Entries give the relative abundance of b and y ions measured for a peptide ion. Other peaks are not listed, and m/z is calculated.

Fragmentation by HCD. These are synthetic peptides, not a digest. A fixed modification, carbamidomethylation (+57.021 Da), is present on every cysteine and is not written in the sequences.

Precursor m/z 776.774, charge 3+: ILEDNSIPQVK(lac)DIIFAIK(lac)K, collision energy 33
147.113 | 403 "y1"
227.175 | 593 "b2"
347.229 | 929 "y2"
460.313 | 585 "y3"
531.350 | 376 "y4"
672.320 | 239 "b6"
678.419 | 999 "y5"
772.458 | 570 "y12++"
785.404 | 223 "b7"
791.503 | 490 "y6"
904.587 | 272 "y7"
1019.614 | 881 "y8"
1051.573 | 219 "y17++"
1219.730 | 446 "y9"
1318.798 | 201 "y10"
1543.909 | 365 "y12"

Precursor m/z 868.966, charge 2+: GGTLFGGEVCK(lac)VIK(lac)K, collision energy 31
115.050 | 50 "b2"
147.113 | 659 "y1"
216.098 | 999 "b3"
329.182 | 622 "b4"
347.229 | 634 "y2"
460.313 | 551 "y3"
476.250 | 25 "b5"
559.381 | 113 "y4"
631.345 | 39 "y10++"
719.336 | 24 "b8"
759.497 | 128 "y5"
811.945 | 22 "y13++"
1261.682 | 459 "y10"
1390.703 | 91 "b13"

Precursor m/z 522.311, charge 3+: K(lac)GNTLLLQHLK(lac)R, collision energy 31
175.119 | 971 "y1"
258.145 | 547 "b2"
293.663 | 32 "b5++"
313.193 | 392 "y4++"
350.205 | 127 "b6++"
372.188 | 268 "b3"
375.235 | 289 "y2"
377.222 | 75 "y5++"
406.747 | 181 "b7++"
433.764 | 180 "y6++"
473.235 | 312 "b4"
488.319 | 613 "y3"
490.306 | 445 "y7++"
546.848 | 212 "y8++"
586.320 | 152 "b5"
597.372 | 374 "y9++"
625.378 | 860 "y4"
654.393 | 533 "y10++"
682.904 | 773 "y11++"
699.404 | 156 "b6"
753.437 | 999 "y5"
866.521 | 895 "y6"
940.546 | 17 "b8"
979.605 | 323 "y7"
1092.689 | 88 "y8"
1190.689 | 21 "b10"
1193.736 | 61 "y9"

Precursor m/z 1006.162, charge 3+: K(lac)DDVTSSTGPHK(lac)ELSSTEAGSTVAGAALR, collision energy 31
175.119 | 368 "y1"
216.092 | 70 "b3++"
288.203 | 57 "y2"
316.150 | 375 "b2"
359.240 | 163 "y3"
423.246 | 10 "y9++"
430.277 | 90 "y4"
431.177 | 999 "b3"
487.299 | 334 "y5"
530.246 | 300 "b4"
558.336 | 650 "y6"
631.293 | 196 "b5"
657.404 | 384 "y7"
699.331 | 22 "b12++"
718.325 | 81 "b6"
745.894 | 18 "y16++"
758.452 | 388 "y8"
820.394 | 220 "b14++"
845.484 | 173 "y9"
902.505 | 903 "y10"
906.405 | 12 "b8"
973.543 | 563 "y11"
979.003 | 136 "y19++"
1022.471 | 148 "b18++"
1056.040 | 169 "y21++"
1086.501 | 44 "b20++"
1102.585 | 317 "y12"
1106.564 | 74 "y22++"
1130.017 | 199 "b21++"
1150.080 | 119 "y23++"
1180.540 | 20 "b22++"
1193.596 | 127 "y24++"
1203.633 | 206 "y13"
1244.120 | 517 "y25++"
1290.665 | 121 "y14"
1293.654 | 43 "y26++"
1294.104 | 27 "b25++"
1351.167 | 29 "y27++"
1377.697 | 211 "y15"
1397.654 | 38 "b12"
1408.681 | 179 "y28++"
1421.683 | 46 "b28++"
1490.781 | 31 "y16"
1526.697 | 46 "b13"
1619.823 | 26 "y17"
1726.813 | 11 "b15"

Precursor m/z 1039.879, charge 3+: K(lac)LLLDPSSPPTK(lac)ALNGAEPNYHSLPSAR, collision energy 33
175.119 | 163 "y1"
246.156 | 46 "y2"
314.207 | 725 "b2"
427.292 | 941 "b3"
430.241 | 446 "y4"
540.376 | 67 "b4"
543.325 | 85 "y5"
571.291 | 172 "y10++"
630.357 | 203 "y6"
655.403 | 123 "b5"
767.416 | 193 "y7"
848.924 | 34 "y16++"
926.519 | 44 "b8"
930.479 | 33 "y8"
1048.032 | 62 "y19++"
1096.558 | 999 "y20++"
1140.074 | 50 "y21++"
1141.575 | 616 "y10"
1232.117 | 412 "y23++"
1270.617 | 96 "y11"
1289.630 | 85 "y24++"
1341.655 | 74 "y12"
1346.172 | 44 "y25++"
1398.676 | 194 "y13"
1402.714 | 49 "y26++"
1512.719 | 260 "y14"
1625.803 | 88 "y15"
1696.840 | 88 "y16"